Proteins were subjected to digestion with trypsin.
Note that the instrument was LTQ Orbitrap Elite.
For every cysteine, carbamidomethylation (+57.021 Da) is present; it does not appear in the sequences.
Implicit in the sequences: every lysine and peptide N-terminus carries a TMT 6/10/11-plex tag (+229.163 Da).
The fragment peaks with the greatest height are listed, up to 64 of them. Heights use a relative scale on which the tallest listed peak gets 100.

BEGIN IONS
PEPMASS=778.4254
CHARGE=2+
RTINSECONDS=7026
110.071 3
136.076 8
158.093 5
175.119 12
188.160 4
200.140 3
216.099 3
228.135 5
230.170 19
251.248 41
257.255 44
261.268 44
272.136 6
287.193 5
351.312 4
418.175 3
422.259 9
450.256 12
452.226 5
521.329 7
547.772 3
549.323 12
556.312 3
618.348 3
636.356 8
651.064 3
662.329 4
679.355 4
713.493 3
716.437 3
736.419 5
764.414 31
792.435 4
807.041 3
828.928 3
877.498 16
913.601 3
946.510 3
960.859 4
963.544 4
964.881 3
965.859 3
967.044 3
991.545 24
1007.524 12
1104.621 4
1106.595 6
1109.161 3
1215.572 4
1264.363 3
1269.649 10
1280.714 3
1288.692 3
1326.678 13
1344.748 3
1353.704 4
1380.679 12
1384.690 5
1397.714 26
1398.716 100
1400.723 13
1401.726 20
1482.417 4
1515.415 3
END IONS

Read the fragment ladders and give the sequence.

For the precursor at m/z 778.4254 in charge state 2+, the neutral mass is 1554.836 Da.

y series, C-terminal residue first, counted from water plus a proton (19.018):
y1 175.119: +156.101 = R
y3 452.226: +277.107 = a gap that fits N + Y (order open)
y5 679.355: +227.129 = a gap that fits A + R, or L/I + N, or Q + V (order open)
y6 792.435: +113.080 = L/I
y8 1007.524: +215.089 = a gap that fits N + T, or Q + S (order open)
y9 1106.595: +99.071 = V
y10 1269.649: +163.054 = Y
From: last y ion; to: whole peptide (MH+); difference: 286.19 = G with the terminal +229.16

b series, read from the N-terminus, starting from a proton (1.007):
b1 287.193: +286.186 = G with the terminal +229.16
b2 450.256: +163.063 = Y
b3 549.323: +99.067 = V
b4 636.356: +87.033 = S
b5 764.414: +128.058 = Q
b6 877.498: +113.084 = L/I
b7 991.545: +114.047 = N
b8 1104.621: +113.076 = L/I
Difference between MH+ less water and the last b ion: 433.21 = an open gap

Putting the steps together: GYVSQLNL<277.107>R. This is not a full sequence. Read L as L or I.

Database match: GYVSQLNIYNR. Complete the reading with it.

YN accounts for the 277.107 gap (calc. 277.106).
The whole peptide comes to 1554.836 Da, against 1554.836 measured.

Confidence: 0.99
Assignments:
175.119  y1
452.226  y3
679.355  y5
792.435  y6
1007.524  y8
1106.595  y9
1269.649  y10
287.193  b1
450.256  b2
549.323  b3
636.356  b4
764.414  b5
877.498  b6
991.545  b7
1104.621  b8
158.093  y1-NH3
272.136  y2-NH3
662.329  y5-NH3
618.348  b4-H2O
422.259  a2
521.329  a3
736.419  a5
963.544  a7
136.076  Imm-Y
230.170  whole tag